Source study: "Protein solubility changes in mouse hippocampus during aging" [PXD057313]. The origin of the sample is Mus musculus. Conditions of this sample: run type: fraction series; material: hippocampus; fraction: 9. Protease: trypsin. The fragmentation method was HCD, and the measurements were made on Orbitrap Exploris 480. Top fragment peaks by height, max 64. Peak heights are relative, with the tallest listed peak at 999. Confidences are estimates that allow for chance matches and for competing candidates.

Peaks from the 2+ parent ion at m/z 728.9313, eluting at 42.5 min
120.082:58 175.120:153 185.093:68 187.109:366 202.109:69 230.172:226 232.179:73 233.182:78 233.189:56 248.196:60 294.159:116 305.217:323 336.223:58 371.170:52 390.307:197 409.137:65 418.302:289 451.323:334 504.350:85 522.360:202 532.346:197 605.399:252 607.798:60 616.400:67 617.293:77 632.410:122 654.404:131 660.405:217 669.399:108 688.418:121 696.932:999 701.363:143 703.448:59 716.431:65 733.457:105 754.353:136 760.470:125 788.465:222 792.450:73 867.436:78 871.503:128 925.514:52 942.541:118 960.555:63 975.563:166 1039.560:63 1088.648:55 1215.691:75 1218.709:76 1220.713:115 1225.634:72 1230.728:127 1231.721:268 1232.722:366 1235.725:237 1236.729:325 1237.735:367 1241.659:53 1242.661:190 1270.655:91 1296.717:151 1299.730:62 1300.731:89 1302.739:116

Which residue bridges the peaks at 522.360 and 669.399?
They sit 147.039 apart, and that matches methionine (M) with oxidation (residue mass 147.035).

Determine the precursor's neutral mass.
1455.848 Da, from (m/z − 1.00728) × 2.

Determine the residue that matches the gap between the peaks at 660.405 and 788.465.
The peaks are 128.060 apart, matching glutamine (Q) with residue mass 128.059.

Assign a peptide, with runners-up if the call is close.
[TMTpro]-LNQQM[Oxidation]AK[TMTpro] 99%

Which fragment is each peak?
m/z 305.217: whole tag
m/z 371.170: internal NQQ
m/z 390.307: a1
m/z 418.302: b1
m/z 451.323: y1
m/z 504.350: a2
m/z 522.360: y2
m/z 532.346: b2
m/z 605.399: y3-CH4SO
m/z 632.410: a3
m/z 660.405: b3
m/z 669.399: y3
m/z 696.932: prec-CH4SO 2+
m/z 733.457: y4-CH4SO
m/z 760.470: a4
m/z 788.465: b4
m/z 871.503: b5-CH4SO
m/z 925.514: y5
m/z 942.541: b6-CH4SO
m/z 975.563: y6-CH4SO
m/z 1039.560: y6

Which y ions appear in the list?
y1, y2, y3, y5 and y6.

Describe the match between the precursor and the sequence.
With a calculated m/z of 728.9255, the error comes to +7.9 ppm.

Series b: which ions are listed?
b1, b2, b3 and b4.

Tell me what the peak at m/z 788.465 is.
m/z 788.465 corresponds to b4, i.e. the first 4 residues (LNQQ), charge 1+.